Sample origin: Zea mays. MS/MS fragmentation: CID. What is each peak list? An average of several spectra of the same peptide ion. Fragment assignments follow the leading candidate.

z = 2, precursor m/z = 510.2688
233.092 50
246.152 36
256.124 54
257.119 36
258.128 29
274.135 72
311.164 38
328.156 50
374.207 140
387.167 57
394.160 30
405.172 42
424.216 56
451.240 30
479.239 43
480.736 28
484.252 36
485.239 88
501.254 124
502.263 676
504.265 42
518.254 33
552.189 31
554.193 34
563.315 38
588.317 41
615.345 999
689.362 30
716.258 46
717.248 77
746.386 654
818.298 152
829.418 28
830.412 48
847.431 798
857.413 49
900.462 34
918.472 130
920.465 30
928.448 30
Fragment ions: 233.092 [internal-TM]; 246.152 [y2]; 256.124 [b3-H2O]; 257.119 [internal-QQ]; 274.135 [b3]; 328.156 [internal-QQA]; 374.207 [y3]; 387.167 [b4-H2O]; 405.172 [b4]; 424.216 [y7^2]; 484.252 [y4-H2O]; 485.239 [y4-NH3]; 501.254 [precursor-H2O^2]; 502.263 [y4]; 518.254 [b5]; 615.345 [y5]; 746.386 [y6]; 829.418 [y7-H2O]; 830.412 [y7-NH3]; 847.431 [y7]; 900.462 [y8-H2O]; 918.472 [y8]
Possible sequences: {"TATMIQQAR": 0.99}
Elemental formula: C41H74N14O14S
Matched intensity: 84%
Residues the ladder does not order: A8-R9